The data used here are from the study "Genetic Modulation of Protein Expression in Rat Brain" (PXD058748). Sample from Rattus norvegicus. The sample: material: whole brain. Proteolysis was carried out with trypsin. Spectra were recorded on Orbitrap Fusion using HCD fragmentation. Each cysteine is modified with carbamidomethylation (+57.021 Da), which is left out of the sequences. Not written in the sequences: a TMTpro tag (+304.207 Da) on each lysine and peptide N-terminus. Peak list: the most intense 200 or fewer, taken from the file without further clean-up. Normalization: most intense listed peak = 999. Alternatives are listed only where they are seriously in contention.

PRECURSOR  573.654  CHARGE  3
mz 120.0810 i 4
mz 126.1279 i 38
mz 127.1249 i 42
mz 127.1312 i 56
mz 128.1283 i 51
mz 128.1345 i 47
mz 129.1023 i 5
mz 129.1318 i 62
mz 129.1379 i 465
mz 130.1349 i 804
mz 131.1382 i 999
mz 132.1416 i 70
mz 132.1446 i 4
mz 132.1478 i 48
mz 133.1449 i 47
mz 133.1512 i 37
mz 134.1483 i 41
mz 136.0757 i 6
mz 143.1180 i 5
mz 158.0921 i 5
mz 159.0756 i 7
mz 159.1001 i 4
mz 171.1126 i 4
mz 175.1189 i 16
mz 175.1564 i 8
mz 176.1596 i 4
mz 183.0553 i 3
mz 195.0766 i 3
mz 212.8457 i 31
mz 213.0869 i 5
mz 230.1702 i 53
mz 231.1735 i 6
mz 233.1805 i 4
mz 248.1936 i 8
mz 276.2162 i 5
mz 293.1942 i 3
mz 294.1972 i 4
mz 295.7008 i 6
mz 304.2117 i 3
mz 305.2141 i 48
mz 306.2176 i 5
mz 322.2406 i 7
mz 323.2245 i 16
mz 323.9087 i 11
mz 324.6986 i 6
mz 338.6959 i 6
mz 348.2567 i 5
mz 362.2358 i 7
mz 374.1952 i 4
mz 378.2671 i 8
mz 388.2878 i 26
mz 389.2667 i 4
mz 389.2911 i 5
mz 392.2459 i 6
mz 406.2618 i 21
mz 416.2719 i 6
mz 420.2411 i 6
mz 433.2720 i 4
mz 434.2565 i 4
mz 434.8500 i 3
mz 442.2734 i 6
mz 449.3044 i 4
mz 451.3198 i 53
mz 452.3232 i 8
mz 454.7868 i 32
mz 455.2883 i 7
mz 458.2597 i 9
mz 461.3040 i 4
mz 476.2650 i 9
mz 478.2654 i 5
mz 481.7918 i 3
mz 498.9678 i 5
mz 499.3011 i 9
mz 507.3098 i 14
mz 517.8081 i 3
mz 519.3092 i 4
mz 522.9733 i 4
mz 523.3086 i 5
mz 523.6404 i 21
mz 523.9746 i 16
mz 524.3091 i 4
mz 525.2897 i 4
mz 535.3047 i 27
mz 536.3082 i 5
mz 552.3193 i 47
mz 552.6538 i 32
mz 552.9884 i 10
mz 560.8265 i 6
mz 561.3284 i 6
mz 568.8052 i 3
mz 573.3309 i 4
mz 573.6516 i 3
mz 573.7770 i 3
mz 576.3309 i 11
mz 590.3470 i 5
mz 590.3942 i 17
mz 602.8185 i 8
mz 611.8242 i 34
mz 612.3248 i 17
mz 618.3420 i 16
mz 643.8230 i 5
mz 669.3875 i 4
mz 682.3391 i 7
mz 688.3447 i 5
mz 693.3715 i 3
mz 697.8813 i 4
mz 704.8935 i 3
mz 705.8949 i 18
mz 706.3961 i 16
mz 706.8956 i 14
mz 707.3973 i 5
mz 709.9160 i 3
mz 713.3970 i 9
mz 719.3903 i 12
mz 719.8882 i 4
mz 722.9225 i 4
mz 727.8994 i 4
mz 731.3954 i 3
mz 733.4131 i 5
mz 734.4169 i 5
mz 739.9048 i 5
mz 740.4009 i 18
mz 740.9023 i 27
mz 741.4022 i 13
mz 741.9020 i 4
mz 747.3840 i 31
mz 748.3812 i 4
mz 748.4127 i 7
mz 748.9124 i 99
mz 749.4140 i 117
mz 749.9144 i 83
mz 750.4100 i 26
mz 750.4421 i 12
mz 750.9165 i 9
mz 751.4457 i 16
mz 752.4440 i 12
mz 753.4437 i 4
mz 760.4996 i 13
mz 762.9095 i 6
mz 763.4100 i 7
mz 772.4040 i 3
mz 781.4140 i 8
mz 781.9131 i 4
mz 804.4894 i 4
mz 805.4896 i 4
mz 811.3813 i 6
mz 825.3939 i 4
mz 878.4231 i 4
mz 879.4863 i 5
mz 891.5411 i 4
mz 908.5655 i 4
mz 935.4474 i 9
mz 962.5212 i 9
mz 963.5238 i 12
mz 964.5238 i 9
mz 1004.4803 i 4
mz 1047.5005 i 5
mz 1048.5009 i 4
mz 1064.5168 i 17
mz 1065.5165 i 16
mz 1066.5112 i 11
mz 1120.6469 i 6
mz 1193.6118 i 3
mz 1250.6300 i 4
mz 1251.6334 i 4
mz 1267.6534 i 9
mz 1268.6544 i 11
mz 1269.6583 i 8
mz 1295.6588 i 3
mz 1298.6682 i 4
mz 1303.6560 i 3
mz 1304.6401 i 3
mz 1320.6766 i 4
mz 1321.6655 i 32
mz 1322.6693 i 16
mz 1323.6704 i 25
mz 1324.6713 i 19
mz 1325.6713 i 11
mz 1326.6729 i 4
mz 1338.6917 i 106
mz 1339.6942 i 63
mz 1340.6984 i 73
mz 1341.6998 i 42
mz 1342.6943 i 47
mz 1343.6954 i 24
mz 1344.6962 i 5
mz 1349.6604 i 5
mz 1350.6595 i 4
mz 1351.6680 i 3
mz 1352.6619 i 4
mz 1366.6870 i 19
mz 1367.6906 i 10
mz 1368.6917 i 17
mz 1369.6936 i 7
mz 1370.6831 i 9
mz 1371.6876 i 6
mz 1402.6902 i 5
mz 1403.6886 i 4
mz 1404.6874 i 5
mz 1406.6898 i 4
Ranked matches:
1. TEM(ox)EMGLRK 0.90
Modifications: oxidation on M3; Chemical formula: C60[13C]14H129N15[15N]4O22S2; Intensity explained: 64%; Bonds covered: 7 of 8; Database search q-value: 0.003; From protein: Hexokinase-1 (Hk1, P05708); Residues: 493-501; Order not fixed by the main ion series: G6-L7
Labelled peaks:
| m/z | ion |
|---|---|
| 126.1279 | reporter ion |
| 127.1249 | reporter ion |
| 127.1312 | reporter ion |
| 128.1283 | reporter ion |
| 128.1345 | reporter ion |
| 129.1318 | reporter ion |
| 129.1379 | reporter ion |
| 130.1349 | reporter ion |
| 131.1382 | reporter ion |
| 132.1416 | reporter ion |
| 132.1446 | reporter ion |
| 132.1478 | reporter ion |
| 133.1449 | reporter ion |
| 133.1512 | reporter ion |
| 134.1483 | reporter ion |
| 295.7008 | y2-NH3^2 |
| 304.2117 | y2^2 |
| 305.2141 | cleaved tag |
| 306.2176 | cleaved tag+i |
| 378.2671 | a1 |
| 389.2667 | y4^2 |
| 406.2618 | b1 |
| 451.3198 | y1 |
| 452.3232 | y1+i |
| 454.7868 | y5^2 |
| 455.2883 | y5^2+i |
| 507.3098 | a2 |
| 519.3092 | y6^2 |
| 535.3047 | b2 |
| 536.3082 | b2+i |
| 552.3193 | precursor-CH4SO^3 |
| 552.6538 | precursor-CH4SO^3+i |
| 552.9884 | precursor-CH4SO^3+2i |
| 573.6516 | precursor^3 |
| 590.3942 | y2-NH3 |
| 618.3420 | b3-CH4SO |
| 682.3391 | b3 |
| 747.3840 | b4-CH4SO |
| 748.3812 | b4-CH4SO+i |
| 760.4996 | y4-NH3 |
| 811.3813 | b4 |
| 878.4231 | b5-CH4SO |
| 891.5411 | y5-NH3 |
| 908.5655 | y5 |
| 935.4474 | b6-CH4SO |
| 1120.6469 | y7-CH4SO |